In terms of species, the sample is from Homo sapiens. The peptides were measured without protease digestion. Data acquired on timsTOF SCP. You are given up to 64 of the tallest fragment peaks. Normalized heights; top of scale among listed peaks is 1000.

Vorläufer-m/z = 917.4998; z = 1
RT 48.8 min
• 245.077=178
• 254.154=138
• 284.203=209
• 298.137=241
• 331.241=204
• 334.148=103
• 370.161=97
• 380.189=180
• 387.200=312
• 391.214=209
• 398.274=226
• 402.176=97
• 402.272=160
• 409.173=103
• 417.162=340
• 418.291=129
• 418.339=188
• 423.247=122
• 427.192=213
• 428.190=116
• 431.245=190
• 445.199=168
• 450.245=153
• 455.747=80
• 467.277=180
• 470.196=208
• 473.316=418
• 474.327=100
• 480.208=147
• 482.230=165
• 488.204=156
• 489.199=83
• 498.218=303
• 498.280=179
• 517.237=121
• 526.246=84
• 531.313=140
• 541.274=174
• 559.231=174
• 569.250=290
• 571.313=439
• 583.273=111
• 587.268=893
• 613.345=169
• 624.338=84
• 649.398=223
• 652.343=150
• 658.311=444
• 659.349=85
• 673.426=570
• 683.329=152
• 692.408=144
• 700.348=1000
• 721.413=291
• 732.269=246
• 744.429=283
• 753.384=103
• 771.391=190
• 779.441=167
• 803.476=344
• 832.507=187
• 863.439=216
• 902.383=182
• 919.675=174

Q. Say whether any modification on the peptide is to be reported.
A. No.

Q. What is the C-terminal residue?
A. K (lysine).

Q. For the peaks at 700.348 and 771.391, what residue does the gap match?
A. Gap 71.043: alanine (A), residue mass 71.037.

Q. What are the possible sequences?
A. EDVTAALAK [99%]

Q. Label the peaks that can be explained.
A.
  245.077 b2
  402.272 y4
  445.199 b4
  473.316 y5
  474.327 y5 isotope
  498.218 b5-H2O
  587.268 b6
  673.426 y7
  700.348 b7
  753.384 b8-H2O
  771.391 b8

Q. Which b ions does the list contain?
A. b2, b4, b6, b7 and b8.